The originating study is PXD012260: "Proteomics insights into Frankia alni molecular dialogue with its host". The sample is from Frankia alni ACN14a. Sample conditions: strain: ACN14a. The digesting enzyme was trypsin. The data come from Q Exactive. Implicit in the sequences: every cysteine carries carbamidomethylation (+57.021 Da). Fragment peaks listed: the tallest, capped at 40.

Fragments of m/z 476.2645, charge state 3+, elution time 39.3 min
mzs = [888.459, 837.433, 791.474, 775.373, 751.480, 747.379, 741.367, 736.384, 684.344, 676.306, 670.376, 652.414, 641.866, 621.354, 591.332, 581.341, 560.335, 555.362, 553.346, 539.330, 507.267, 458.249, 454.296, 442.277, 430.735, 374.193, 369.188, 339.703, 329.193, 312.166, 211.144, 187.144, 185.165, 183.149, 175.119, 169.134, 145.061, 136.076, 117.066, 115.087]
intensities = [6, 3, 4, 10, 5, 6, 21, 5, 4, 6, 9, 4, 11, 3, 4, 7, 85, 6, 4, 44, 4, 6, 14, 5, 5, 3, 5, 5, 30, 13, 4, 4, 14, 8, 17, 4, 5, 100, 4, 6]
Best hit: SGYPDRVLPLPGR, 99%
Modifications: none
Calculated monoisotopic mass: 1425.7728 Da
Mass error: -0.8 ppm
Intensity explained: 79%
Backbone bonds with an ion: 10 of 12
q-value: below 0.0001
Precursor neutral mass: 1425.772 Da
Residues whose order the peaks leave open: P4-D5, P11-G12
Fragment matches: 117.066 a2 | 136.076 Imm-Y | 145.061 b2 | 175.119 y1 | 183.149 int(LP-CO) | 211.144 int(LP) | 312.166 y3-NH3 | 329.193 y3 | 369.188 int(PDR) | 442.277 y4 | 454.296 y8²⁺ | 539.330 y5 | 560.335 y10²⁺ | 581.341 int(PDRVL) | 641.866 y11²⁺ | 652.414 y6 | 670.376 y12²⁺ | 676.306 b6 | 747.379 a7 | 751.480 y7 | 775.373 b7 | 888.459 b8